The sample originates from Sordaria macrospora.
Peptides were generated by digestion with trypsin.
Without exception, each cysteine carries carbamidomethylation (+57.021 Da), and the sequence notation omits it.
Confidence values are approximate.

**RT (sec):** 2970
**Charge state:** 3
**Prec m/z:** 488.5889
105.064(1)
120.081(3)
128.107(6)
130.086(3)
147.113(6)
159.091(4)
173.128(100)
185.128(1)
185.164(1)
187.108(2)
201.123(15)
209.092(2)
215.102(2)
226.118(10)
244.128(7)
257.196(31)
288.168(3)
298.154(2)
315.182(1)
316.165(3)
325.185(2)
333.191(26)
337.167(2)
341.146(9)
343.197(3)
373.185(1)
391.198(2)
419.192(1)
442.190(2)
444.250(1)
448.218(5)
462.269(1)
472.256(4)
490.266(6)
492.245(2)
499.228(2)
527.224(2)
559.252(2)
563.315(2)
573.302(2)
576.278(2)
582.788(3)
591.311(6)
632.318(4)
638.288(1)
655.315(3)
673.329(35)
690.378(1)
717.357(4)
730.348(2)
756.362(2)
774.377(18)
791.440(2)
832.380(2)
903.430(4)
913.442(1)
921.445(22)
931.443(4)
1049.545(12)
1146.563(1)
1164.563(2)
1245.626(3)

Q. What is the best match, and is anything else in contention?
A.
- SIVDKFTPQDWK (prob. 99%)

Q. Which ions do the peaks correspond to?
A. y1 at 147.113; y2 at 333.191; y3 at 448.218; y4 at 576.278; y5 at 673.329; y5 2+ at 337.167; y6 at 774.377; y7 at 921.445; y8 at 1049.545; y9 at 1164.563; y9 2+ at 582.788; y10 2+ at 632.318; b2 at 201.123; b6 at 690.378; b7 at 791.440; y1-NH3 at 130.086; y2-H2O at 315.182; y2-NH3 at 316.165; y4-NH3 at 559.252; y5-H2O at 655.315; y6-H2O at 756.362; y7-H2O at 903.430; y9-H2O at 1146.563; y10-H2O at 1245.626; a2 at 173.128; VD-CO internal at 187.108; VD internal at 215.102; PQ internal at 226.118; DK internal at 244.128; PQD internal at 341.146; VDK internal at 343.197; DKF internal at 391.198; TPQD internal at 442.190; VDKF internal at 490.266; DKFT internal at 492.245; PQDW internal at 527.224; immonium F at 120.081; immonium W at 159.091

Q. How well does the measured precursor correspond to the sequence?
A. The calculated m/z equals 488.5892; accordingly, the error equals -0.5 ppm.

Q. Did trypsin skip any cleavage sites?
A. Total missed: 1 (after K5).